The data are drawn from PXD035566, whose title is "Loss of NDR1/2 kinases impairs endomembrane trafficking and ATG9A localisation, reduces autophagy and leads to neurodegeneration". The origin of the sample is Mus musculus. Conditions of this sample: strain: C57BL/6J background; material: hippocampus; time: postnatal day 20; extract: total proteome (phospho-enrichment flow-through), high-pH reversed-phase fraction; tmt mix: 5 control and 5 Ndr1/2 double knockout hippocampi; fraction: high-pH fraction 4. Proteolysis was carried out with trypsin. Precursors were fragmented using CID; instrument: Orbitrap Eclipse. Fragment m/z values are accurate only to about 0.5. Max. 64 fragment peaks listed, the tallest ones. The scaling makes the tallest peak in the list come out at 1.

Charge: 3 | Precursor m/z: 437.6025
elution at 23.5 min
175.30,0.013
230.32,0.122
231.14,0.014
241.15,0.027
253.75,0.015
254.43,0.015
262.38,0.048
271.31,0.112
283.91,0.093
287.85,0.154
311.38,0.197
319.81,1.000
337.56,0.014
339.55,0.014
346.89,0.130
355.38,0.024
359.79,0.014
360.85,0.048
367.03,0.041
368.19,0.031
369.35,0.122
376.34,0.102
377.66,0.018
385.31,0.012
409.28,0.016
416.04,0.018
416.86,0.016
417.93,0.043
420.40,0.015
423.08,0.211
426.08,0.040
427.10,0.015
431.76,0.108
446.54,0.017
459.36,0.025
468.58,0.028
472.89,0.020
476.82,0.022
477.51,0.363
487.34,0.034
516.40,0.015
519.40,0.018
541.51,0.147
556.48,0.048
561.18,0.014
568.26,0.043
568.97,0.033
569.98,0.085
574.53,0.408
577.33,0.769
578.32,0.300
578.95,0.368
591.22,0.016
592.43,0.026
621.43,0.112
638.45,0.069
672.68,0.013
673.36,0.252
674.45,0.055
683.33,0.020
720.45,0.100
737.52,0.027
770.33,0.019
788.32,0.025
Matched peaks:
376.34	y1+
477.51	y2+
574.53	y3+
287.85	y3++
673.36	y4+
262.38	b2++
638.45	b3+
319.81	b3++
737.52	b4+
369.35	b4++
417.93	b5++
468.58	b6++
556.48	y3-H2O+
621.43	b3-NH3+
431.76	precursor-H2O+++
674.45	y4+ isotope
First choice: (tmt)-HRDVPTK(tmt) (confidence 99%)
Formula: C52[13C]8H101N15[15N]2O15
Monoisotopic mass: 1309.7872 Da
Precursor mass error: -1.2 ppm
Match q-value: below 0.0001
Measured neutral mass: 1309.786 Da